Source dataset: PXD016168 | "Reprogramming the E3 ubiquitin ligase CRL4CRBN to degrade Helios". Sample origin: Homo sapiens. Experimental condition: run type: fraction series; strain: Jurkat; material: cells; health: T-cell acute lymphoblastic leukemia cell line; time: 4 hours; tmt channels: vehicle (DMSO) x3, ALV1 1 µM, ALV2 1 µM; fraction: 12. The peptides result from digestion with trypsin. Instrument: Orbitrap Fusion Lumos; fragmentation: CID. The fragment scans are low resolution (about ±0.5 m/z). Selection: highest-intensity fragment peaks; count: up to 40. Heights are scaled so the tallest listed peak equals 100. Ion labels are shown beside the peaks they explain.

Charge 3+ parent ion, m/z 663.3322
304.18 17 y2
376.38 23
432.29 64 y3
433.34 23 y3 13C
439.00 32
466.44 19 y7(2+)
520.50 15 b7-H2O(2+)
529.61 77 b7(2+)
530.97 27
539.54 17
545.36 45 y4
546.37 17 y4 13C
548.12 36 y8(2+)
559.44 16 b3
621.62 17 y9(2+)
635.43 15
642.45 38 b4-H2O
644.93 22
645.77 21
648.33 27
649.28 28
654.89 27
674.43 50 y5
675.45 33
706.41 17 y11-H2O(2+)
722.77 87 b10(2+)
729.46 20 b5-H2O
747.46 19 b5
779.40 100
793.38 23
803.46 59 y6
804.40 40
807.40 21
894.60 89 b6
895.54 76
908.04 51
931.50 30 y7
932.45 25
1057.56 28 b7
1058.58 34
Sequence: [TMT6plex]-ESLTSFYQEEIQER
Certainty: very strong
Other possibilities: none in contention
Modifications: a TMT 6/10/11-plex tag on the N-terminus | Precursor error: +0.5 ppm | Taxon: Homo sapiens | Measured neutral mass: 1986.975 Da | Order taken from the database: E1-L3, T4-S5, E13-R14